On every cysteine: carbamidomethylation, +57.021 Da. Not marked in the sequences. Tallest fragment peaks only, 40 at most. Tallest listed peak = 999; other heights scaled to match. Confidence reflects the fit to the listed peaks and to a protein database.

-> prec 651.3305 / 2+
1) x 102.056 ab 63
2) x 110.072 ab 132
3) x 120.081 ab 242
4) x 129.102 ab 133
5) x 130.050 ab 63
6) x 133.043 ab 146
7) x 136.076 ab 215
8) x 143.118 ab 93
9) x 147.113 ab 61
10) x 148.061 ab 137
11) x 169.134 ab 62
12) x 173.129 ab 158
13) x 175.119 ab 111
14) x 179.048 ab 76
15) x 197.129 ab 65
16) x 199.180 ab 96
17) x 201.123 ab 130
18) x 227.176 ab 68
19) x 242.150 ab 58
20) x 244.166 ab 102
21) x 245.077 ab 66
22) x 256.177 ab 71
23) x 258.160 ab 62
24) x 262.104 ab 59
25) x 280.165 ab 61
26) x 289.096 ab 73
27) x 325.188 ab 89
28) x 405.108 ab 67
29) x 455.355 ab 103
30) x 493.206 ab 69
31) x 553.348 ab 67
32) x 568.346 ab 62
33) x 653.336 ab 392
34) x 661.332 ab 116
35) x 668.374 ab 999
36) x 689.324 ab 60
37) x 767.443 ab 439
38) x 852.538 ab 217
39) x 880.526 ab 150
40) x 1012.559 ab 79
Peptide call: RVPSIDVLCNE
How sure: very high, 99%
Mods: only the fixed ones | Chemical formula: C54H92N16O19S | Cleavages seen: 7 of 10 | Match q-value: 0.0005
What each peak is:
1) x 102.056 ab 63 annotation imm. E
2) x 110.072 ab 132 annotation unknown
3) x 120.081 ab 242 annotation unknown
4) x 129.102 ab 133 annotation unknown
5) x 130.050 ab 63 annotation y1-H2O
6) x 133.043 ab 146 annotation imm. C(cam)
7) x 136.076 ab 215 annotation unknown
8) x 143.118 ab 93 annotation unknown
9) x 147.113 ab 61 annotation unknown
10) x 148.061 ab 137 annotation y1
11) x 169.134 ab 62 annotation unknown
12) x 173.129 ab 158 annotation unknown
13) x 175.119 ab 111 annotation unknown
14) x 179.048 ab 76 annotation unknown
15) x 197.129 ab 65 annotation unknown
16) x 199.180 ab 96 annotation unknown
17) x 201.123 ab 130 annotation unknown
18) x 227.176 ab 68 annotation unknown
19) x 242.150 ab 58 annotation unknown
20) x 244.166 ab 102 annotation unknown
21) x 245.077 ab 66 annotation y2-NH3
22) x 256.177 ab 71 annotation b2
23) x 258.160 ab 62 annotation unknown
24) x 262.104 ab 59 annotation y2
25) x 280.165 ab 61 annotation unknown
26) x 289.096 ab 73 annotation unknown
27) x 325.188 ab 89 annotation unknown
28) x 405.108 ab 67 annotation y3-NH3
29) x 455.355 ab 103 annotation unknown
30) x 493.206 ab 69 annotation unknown
31) x 553.348 ab 67 annotation b5
32) x 568.346 ab 62 annotation unknown
33) x 653.336 ab 392 annotation unknown
34) x 661.332 ab 116 annotation unknown
35) x 668.374 ab 999 annotation b6
36) x 689.324 ab 60 annotation unknown
37) x 767.443 ab 439 annotation b7
38) x 852.538 ab 217 annotation unknown
39) x 880.526 ab 150 annotation b8
40) x 1012.559 ab 79 annotation unknown

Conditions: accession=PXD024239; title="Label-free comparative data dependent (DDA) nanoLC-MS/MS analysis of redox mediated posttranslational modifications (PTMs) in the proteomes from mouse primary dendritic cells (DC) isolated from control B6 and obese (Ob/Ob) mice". The material is from Mus musculus. The protein sample was treated with trypsin for digestion. Mass spectrometer: Q Exactive HF.